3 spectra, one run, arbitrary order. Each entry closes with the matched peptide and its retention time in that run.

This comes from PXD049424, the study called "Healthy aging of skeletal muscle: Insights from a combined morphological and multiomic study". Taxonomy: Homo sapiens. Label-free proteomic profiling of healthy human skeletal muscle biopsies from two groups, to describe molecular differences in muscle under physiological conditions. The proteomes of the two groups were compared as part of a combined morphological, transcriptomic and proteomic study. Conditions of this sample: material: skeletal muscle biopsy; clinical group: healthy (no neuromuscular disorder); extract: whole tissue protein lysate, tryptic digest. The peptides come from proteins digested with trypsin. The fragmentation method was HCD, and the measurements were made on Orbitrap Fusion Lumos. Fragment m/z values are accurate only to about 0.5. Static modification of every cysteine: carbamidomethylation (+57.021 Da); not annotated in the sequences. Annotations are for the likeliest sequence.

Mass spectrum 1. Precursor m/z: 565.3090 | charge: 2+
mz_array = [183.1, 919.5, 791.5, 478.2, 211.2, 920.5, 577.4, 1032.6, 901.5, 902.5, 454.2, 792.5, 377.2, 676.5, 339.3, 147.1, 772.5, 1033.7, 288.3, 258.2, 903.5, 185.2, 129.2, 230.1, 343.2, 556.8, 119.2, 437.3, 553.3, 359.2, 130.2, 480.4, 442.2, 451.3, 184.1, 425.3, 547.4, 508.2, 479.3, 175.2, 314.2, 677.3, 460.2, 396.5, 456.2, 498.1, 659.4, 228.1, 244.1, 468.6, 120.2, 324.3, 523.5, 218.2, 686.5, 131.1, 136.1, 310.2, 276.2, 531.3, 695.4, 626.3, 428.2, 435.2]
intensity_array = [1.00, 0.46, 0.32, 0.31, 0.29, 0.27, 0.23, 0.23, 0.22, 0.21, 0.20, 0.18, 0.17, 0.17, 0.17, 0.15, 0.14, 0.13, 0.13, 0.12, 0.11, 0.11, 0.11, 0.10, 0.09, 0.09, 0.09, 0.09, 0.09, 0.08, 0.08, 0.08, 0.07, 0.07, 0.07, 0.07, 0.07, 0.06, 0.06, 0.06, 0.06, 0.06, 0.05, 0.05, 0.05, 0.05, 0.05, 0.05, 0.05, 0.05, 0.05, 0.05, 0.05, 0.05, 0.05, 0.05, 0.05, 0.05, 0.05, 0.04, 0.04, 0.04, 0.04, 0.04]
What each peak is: y1 +K = 147.1; y2 +E = 276.2; y3 +T = 377.2; y4 +T = 478.2; y5 +V = 577.4; y6 +V = 676.5; y7 +D = 791.5; y8 +Q = 919.5; y9 +L = 1032.6; b2 +PL = 211.2; b3 +Q = 339.3; b4 +D = 454.2; b5 +V = 553.3; y1-H2O = 129.2; y2-H2O = 258.2; y3-H2O = 359.2; y6-NH3 = 659.4; y8-H2O = 901.5; b4-NH3 = 437.3; a2 = 183.1; y4 13C = 479.3; y6 13C = 677.3; y7 13C = 792.5; y8 13C = 920.5; y9 13C = 1033.7
Sequence: PLQDVVTTEK
Match confidence: 99%
Eluted at 24.1 min

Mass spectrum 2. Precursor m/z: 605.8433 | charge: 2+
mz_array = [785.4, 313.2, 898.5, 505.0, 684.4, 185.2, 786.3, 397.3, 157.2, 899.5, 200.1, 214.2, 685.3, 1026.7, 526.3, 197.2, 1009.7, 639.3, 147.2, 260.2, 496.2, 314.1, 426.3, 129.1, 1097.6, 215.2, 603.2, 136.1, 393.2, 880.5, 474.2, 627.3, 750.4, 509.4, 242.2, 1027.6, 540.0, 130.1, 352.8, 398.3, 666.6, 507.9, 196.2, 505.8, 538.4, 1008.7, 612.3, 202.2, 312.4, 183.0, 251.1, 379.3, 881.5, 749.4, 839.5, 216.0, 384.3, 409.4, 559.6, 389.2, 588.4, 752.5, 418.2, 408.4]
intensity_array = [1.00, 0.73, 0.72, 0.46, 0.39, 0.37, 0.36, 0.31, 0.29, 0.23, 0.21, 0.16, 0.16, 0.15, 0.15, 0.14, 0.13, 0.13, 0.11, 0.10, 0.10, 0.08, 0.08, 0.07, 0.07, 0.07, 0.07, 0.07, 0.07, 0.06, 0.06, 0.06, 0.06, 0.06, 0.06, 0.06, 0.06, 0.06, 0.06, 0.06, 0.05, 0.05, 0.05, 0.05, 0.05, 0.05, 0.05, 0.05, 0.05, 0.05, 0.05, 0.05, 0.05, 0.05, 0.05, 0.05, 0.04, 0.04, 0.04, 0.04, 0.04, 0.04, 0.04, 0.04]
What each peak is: y1 +K = 147.2; y2 +L = 260.2; y3 +H = 397.3; y4 +E = 526.3; y5 +T = 627.3; y6 +G = 684.4; y7 +T = 785.4; y7^2+ = 393.2; y8 +I = 898.5; y9 +Q = 1026.7; y10 +A = 1097.6; b2 +LA = 185.2; b3 +Q = 313.2; b4 +I = 426.3; y1-H2O = 129.1; y2-H2O = 242.2; y3-H2O = 379.3; y8-H2O = 880.5; y9-H2O = 1008.7; b4-H2O = 408.4; b4-NH3 = 409.4; a2 = 157.2; y6 13C = 685.3; y7 13C = 786.3; y8 13C = 899.5; y9 13C = 1027.6
Sequence: LAQITGTEHLK
Match confidence: 99%
Eluted at 29.8 min

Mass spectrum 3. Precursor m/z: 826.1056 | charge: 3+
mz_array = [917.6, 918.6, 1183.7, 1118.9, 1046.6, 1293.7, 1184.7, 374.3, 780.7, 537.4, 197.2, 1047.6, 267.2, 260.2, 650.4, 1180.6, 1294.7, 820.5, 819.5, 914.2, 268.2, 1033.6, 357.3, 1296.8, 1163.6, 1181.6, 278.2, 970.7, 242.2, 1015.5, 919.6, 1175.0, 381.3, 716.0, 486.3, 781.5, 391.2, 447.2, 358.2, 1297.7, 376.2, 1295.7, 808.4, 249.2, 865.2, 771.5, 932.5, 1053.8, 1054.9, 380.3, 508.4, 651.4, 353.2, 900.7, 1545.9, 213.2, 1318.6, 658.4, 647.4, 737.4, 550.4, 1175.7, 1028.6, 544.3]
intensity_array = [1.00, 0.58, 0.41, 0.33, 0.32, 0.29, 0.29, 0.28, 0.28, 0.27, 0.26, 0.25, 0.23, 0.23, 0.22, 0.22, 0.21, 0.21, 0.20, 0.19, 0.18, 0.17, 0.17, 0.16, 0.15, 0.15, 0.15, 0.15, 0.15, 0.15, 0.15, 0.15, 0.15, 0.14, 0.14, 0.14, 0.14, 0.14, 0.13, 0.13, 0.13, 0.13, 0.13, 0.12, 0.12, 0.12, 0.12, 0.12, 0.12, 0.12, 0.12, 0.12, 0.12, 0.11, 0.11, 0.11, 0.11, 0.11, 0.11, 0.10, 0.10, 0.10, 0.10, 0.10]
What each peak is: y2 +LK = 260.2; y3 +N = 374.3; y4 +Y = 537.4; y5 +L = 650.4; y7 +AV = 820.5; y8 +P = 917.6; y9 +E = 1046.6; y10 +H = 1183.7; y11 +L = 1296.8; y18^2+ = 1053.8; y20^2+ +IE = 1175.0; b2 +KI = 242.2; b4 +ED = 486.3; b7 +MAM = 819.5; b8 +L = 932.5; b9 +T = 1033.6; b10 +F = 1180.6; b11 +L = 1293.7; b12^2+ +H = 716.0; b13^2+ +E = 780.7; b16^2+ +PAV = 914.2; b17^2+ +L = 970.7; y3-NH3 = 357.3; y9-H2O = 1028.6; b3-H2O = 353.2; b9-H2O = 1015.5; b11^2+ or b17^3+ = 647.4; y5 13C = 651.4; y8 13C = 918.6; y9 13C = 1047.6; b10 13C = 1181.6; y10 13C = 1184.7; b11 13C = 1294.7; y11 13C = 1297.7
Sequence: KIEDMAMLTFLHEPAVLYNLK
Match confidence: 99%
Eluted at 91.0 min